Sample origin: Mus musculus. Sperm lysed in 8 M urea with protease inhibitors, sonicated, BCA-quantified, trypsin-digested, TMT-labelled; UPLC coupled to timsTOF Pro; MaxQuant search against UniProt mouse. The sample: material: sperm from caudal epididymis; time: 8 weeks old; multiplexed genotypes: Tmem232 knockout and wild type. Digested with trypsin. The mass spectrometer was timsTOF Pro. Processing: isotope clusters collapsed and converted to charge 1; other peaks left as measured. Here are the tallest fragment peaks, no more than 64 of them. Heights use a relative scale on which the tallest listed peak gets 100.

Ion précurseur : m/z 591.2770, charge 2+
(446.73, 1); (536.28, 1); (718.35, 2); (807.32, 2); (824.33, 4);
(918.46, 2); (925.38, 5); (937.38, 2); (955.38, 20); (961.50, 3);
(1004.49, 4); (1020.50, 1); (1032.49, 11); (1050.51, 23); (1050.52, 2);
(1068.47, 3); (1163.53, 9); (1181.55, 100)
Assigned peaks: b7 (718.35) | b9 (918.46) | y9-H2O (937.38) | y9 (955.38) | b10 (1032.49) | y10 (1068.47) | parent (1181.55)
Rank 1: ILPGVEALSNM with a calcium ion in place of two protons (+37.947 Da); the site is not settled, fairly confident, 90%
Source protein: Phosphoglycerate kinase 2 (Pgk2, P09041)
Protein positions: 407-417
Organism: Mus musculus
Precursor neutral mass: 1180.539 Da